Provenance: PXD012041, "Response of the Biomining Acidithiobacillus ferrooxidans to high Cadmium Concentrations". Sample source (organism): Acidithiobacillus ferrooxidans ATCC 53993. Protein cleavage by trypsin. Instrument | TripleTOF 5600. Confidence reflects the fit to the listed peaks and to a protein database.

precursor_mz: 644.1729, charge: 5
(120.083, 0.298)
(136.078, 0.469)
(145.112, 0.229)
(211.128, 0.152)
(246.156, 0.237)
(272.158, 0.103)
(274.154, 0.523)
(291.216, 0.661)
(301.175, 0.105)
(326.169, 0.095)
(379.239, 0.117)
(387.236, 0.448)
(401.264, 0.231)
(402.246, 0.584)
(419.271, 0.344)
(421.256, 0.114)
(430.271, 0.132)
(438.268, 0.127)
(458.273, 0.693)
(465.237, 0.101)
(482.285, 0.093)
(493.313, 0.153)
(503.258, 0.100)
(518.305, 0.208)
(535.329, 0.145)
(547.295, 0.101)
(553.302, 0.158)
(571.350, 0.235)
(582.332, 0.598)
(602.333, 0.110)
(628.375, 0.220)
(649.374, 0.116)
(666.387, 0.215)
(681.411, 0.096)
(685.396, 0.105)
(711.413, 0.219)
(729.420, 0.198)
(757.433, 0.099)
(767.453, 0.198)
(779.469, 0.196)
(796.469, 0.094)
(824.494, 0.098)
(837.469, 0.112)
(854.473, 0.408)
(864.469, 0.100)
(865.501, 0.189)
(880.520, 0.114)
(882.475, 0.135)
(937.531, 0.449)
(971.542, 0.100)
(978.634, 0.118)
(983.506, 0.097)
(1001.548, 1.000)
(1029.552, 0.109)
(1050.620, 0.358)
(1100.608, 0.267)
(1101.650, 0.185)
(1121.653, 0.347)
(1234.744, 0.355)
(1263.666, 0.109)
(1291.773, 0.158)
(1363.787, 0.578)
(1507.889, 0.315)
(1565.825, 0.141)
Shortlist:
#1 [iTRAQ4plex]-ELALGTLLARPLDPPLARPYSFVYQK[iTRAQ4plex]	90%
Modified residues: an iTRAQ 4-plex tag on the N-terminus and an iTRAQ 4-plex tag on K26 | Elemental formula: C146[13C]6H242N36[15N]2O38 | Theoretical neutral mass: 3215.8314 Da | Source protein: LysR family transcriptional regulator (DN052_09010, A0A2W1KMQ3) | Protein positions: 251-276 | Species: Acidithiobacillus ferrooxidans | Order not fixed by the main ion series: L7-D13, P14-F22
Peak annotations:
120.083 imm. F
136.078 imm. Y
246.156 a1
272.158 internal LGT
274.154 b1
291.216 y1
326.169 internal PLD
387.236 b2
402.246 y2-NH3
419.271 y2
430.271 a3
458.273 b3
535.329 internal PPLAR
571.350 b4
582.332 y3
628.375 b5
681.411 y4
711.413 b6-H2O
729.420 b6
824.494 b7-H2O
1507.889 b13